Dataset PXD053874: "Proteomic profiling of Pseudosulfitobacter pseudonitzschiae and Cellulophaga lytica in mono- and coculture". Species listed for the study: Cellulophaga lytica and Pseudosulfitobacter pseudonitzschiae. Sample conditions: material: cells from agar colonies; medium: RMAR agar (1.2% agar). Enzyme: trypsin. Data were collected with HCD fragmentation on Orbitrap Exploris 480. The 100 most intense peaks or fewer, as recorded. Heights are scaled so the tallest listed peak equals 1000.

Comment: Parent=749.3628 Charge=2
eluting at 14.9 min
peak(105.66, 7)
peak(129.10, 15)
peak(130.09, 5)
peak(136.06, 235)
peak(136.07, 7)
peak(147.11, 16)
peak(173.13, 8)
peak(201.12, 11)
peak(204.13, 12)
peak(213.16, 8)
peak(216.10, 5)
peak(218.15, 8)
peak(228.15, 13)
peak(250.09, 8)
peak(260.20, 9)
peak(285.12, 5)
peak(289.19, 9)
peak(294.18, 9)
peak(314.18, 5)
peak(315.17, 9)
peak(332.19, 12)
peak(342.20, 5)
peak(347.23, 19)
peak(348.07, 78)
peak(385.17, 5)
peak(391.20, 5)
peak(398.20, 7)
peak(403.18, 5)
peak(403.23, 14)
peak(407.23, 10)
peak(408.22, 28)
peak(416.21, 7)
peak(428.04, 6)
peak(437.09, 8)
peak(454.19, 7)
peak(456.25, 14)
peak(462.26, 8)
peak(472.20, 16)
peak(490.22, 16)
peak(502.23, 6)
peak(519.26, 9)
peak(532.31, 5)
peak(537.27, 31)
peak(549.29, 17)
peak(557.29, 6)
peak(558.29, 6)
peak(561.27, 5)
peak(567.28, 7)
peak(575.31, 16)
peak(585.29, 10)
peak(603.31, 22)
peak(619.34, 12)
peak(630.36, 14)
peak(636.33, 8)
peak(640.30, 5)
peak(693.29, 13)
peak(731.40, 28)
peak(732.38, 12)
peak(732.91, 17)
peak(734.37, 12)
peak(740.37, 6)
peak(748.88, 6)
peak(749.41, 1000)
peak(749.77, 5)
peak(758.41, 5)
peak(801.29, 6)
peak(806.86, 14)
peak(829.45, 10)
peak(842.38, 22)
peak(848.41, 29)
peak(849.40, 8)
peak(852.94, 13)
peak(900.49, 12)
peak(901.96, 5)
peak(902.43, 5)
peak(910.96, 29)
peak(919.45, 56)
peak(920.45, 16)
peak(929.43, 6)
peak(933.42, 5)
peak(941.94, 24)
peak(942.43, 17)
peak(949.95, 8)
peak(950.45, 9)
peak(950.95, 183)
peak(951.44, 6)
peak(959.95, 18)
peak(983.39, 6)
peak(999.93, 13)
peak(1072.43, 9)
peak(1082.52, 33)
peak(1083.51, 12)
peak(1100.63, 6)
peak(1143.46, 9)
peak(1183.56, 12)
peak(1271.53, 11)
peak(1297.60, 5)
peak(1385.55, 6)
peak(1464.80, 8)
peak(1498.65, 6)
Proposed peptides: {"LSNTYANDSSIQGK": 0.99}
Matched intensity: 12%
Backbone bonds with an ion: 11 of 13
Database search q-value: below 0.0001
Source protein: Sodium:dicarboxylate symporter (Celly_2824, F0RBJ1)
Species: Cellulophaga lytica
Assigned peaks:
m/z 147.11: y1
m/z 204.13: y2
m/z 332.19: y3
m/z 532.31: y5
m/z 619.34: y6
m/z 734.37: y7
m/z 848.41: y8
m/z 919.45: y9
m/z 1082.52: y10
m/z 1183.56: y11
m/z 1297.60: y12
m/z 201.12: b2
m/z 315.17: b3
m/z 416.21: b4
m/z 129.10: y1-18
m/z 130.09: y1-17
m/z 314.18: y3-18
m/z 640.30: y12-18^2
m/z 398.20: b4-18
m/z 561.27: b5-18
m/z 173.13: a2
m/z 920.45: y9 13C
m/z 1083.51: y10 13C